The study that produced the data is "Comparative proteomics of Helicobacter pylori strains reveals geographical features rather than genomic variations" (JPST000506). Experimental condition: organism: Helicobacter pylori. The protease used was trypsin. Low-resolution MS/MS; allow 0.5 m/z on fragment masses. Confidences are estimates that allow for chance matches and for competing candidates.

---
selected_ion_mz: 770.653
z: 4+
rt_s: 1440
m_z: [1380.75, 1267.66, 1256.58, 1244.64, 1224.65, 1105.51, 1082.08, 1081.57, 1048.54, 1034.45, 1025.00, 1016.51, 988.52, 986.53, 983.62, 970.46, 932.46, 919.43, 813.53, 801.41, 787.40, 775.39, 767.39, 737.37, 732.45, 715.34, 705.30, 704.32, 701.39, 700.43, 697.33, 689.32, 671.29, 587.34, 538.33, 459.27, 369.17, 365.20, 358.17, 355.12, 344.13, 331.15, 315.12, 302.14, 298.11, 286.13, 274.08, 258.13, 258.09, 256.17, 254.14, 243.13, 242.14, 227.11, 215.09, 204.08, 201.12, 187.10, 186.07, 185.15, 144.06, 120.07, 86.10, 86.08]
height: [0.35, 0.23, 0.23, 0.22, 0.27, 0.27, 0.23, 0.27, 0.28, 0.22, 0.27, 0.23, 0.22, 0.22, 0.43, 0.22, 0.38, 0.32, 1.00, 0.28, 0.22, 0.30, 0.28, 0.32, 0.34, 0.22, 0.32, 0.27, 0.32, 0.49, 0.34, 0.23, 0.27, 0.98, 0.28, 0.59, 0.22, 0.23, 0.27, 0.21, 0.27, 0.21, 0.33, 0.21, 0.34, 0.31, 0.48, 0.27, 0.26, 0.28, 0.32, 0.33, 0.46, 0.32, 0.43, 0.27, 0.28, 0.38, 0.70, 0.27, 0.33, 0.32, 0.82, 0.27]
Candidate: not identified
Measured neutral mass: 3078.583 Da